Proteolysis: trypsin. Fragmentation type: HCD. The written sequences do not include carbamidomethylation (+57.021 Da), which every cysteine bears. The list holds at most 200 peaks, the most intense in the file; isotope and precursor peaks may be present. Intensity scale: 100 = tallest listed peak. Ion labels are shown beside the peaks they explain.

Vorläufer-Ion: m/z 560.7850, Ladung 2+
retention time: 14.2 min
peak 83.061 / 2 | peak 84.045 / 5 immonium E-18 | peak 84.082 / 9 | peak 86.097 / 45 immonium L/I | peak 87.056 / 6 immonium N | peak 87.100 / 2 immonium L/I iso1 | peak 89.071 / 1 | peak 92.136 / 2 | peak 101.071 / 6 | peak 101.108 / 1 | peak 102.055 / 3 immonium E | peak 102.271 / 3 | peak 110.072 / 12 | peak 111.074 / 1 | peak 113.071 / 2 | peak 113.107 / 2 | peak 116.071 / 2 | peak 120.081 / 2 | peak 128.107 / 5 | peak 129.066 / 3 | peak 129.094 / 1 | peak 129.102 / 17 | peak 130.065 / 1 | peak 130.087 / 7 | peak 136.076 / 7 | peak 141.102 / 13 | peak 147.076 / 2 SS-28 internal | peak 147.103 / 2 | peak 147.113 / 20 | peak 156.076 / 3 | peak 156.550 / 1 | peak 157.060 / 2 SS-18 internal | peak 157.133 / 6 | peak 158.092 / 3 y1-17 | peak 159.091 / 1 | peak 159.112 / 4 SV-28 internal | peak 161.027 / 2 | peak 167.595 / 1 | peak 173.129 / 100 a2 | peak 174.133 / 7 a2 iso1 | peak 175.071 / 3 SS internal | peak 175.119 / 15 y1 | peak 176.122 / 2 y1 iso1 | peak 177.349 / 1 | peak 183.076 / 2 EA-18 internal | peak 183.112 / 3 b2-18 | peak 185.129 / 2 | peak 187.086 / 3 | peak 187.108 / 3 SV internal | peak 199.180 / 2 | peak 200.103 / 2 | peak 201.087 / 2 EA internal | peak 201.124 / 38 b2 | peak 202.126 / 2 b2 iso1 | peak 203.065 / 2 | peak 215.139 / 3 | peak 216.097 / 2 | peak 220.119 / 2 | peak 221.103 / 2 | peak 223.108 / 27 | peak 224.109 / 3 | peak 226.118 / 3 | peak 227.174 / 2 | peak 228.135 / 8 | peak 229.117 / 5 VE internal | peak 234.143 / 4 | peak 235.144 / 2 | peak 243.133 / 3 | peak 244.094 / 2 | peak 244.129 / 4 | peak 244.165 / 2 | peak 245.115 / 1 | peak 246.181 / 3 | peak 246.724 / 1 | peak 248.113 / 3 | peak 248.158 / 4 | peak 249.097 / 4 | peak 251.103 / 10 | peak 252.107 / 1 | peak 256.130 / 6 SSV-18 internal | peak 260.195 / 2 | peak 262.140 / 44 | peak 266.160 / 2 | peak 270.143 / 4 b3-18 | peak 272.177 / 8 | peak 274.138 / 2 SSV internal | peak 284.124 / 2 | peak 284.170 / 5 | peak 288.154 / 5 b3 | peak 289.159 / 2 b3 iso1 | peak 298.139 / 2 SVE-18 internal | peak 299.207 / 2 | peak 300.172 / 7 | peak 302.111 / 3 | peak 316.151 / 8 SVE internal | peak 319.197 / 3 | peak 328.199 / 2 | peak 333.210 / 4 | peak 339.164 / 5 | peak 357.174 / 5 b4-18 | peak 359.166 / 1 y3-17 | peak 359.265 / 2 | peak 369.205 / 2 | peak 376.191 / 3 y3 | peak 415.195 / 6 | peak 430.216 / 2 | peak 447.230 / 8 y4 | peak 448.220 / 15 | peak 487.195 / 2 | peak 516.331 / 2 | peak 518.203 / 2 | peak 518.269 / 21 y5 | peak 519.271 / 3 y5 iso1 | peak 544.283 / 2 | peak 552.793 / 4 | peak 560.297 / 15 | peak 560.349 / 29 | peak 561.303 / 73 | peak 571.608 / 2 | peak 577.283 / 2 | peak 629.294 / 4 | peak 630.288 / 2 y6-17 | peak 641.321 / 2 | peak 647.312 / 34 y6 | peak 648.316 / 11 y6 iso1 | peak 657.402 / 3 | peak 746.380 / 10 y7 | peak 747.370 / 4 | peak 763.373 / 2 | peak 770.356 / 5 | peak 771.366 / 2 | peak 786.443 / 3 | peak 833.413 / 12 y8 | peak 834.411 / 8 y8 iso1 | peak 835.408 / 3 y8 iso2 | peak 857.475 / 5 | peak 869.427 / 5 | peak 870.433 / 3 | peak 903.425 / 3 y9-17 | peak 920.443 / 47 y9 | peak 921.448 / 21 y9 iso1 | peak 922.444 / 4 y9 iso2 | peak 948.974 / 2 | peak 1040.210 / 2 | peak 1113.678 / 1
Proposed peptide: SISSVEAANSR
Chance of being right: 99%
Calculated monoisotopic mass: 1119.5520 Da; Precursor error: +3.1 ppm; Matched intensity: 47%; Precursor neutral mass: 1119.555 Da